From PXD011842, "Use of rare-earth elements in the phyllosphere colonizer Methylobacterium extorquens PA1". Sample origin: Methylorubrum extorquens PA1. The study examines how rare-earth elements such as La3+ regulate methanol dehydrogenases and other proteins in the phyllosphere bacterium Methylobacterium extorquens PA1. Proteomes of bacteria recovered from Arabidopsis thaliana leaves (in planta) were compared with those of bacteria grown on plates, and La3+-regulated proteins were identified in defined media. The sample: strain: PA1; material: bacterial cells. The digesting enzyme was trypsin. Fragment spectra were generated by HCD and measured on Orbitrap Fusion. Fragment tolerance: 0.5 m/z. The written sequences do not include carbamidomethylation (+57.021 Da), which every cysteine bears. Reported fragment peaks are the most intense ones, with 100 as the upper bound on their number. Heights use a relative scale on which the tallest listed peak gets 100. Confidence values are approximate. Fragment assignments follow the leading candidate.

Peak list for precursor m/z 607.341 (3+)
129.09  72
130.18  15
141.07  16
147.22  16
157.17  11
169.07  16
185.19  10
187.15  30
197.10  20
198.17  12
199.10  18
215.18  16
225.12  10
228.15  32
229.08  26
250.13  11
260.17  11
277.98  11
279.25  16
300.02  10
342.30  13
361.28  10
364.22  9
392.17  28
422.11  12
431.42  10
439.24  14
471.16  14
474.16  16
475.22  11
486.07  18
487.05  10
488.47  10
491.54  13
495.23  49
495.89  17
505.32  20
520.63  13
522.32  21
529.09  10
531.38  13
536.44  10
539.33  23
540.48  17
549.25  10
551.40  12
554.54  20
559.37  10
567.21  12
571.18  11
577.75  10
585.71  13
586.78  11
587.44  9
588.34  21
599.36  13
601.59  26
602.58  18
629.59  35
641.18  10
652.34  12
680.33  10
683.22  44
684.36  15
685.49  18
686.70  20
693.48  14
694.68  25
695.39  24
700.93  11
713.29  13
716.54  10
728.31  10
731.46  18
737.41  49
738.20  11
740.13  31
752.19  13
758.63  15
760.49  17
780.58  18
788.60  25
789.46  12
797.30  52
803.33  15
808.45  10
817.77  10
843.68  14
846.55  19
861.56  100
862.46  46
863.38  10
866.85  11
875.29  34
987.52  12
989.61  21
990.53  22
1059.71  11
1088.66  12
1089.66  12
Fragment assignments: [(129.09, "b2"), (147.22, "y1"), (228.15, "b3"), (260.17, "y2"), (342.30, "b4"), (361.28, "y3"), (431.42, "y8^2+"), (439.24, "b5-NH3"), (495.23, "y9^2+"), (529.09, "b10^2+"), (683.22, "y12^2+"), (740.13, "y13^2+"), (797.30, "y14^2+"), (846.55, "y15^2+"), (861.56, "y8"), (862.46, "y8 M+1"), (875.29, "y16^2+"), (989.61, "y9"), (1088.66, "y10")]
Sequence: AGVNNYIVKPFNAATLK, 0.99
Mods: none
Chemical formula: C84H134N22O23
Intensity explained: 32%
Measured neutral mass: 1819.001 Da